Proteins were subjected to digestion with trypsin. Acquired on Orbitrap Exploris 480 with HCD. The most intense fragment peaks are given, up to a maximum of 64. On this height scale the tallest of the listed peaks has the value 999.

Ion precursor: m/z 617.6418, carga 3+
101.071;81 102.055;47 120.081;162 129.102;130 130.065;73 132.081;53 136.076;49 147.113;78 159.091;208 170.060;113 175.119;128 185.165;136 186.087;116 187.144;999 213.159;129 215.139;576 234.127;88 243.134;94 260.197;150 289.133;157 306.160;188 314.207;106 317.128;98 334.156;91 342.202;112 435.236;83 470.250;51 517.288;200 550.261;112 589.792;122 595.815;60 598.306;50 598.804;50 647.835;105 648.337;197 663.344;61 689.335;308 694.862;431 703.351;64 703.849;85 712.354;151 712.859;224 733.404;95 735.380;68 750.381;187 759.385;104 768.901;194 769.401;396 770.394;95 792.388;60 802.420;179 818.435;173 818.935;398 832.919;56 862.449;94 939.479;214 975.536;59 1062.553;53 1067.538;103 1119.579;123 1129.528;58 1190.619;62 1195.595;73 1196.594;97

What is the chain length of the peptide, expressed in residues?
It has 16 residues.

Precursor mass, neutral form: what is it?
(m/z − 1.00728) × 3 = 1849.904 Da.

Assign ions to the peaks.
- immonium E, 102.055
- immonium F, 120.081
- y1-18, 129.102
- y1, 147.113
- immonium W, 159.091
- y2, 260.197
- a2, 306.160
- b2, 334.156
- y11^2, 595.815
- y13^2, 694.862
- y6, 733.404
- y14-18^2, 750.381
- y14^2, 759.385
- y15^2, 832.919
- y7, 862.449
- y8, 975.536
- y9, 1062.553
- y10, 1119.579
- y11, 1190.619

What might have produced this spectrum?
WFEPTAGSLEAMRDLK, 99%
Apparently also in the isolation window: TLVLEVQQHIGDGWVR/3 at m/z 617.34, with y1 175.119, b2 215.139, b3 314.207, y4 517.288, y6 689.335, y7 802.420, y8 939.479, y9 1067.538, y10 1195.595